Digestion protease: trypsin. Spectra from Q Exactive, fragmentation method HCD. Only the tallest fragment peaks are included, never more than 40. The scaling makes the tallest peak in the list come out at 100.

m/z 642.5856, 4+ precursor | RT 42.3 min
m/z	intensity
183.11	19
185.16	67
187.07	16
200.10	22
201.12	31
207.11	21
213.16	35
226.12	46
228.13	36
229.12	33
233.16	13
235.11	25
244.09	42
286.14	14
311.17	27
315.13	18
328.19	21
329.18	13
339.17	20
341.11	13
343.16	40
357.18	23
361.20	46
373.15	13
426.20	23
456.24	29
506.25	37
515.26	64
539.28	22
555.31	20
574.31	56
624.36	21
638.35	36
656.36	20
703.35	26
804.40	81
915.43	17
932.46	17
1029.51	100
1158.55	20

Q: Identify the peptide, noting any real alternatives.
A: VLDGAVTVLDAQAGVEPQTENVWR
Match confidence: 99%

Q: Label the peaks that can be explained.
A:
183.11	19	int VT-H2O
185.16	67	a(2)
187.07	16	int DA
200.10	22	int AQ
201.12	31	int VT
207.11	21	?
213.16	35	b(2)
226.12	46	int PQ
228.13	36	int GAV
229.12	33	int LD
233.16	13	?
235.11	25	?
244.09	42	int EN
286.14	14	int LDG
311.17	27	?
315.13	18	int DAQ
328.19	21	b(3)
329.18	13	int GAVT
339.17	20	?
341.11	13	?
343.16	40	int ENV
357.18	23	int LDGA
361.20	46	y(2)
373.15	13	?
426.20	23	?
456.24	29	b(5)
506.25	37	y(8)-H2O 2+
515.26	64	y(8) 2+
539.28	22	?
555.31	20	b(6)
574.31	56	y(4)
624.36	21	?
638.35	36	b(7)-H2O
656.36	20	b(7)
703.35	26	y(5)
804.40	81	y(6)
915.43	17	y(7)-NH3
932.46	17	y(7)
1029.51	100	y(8)
1158.55	20	y(9)

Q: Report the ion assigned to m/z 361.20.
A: m/z 361.20 is assigned as y(2), that is, the last 2 residues (WR), charge 1+.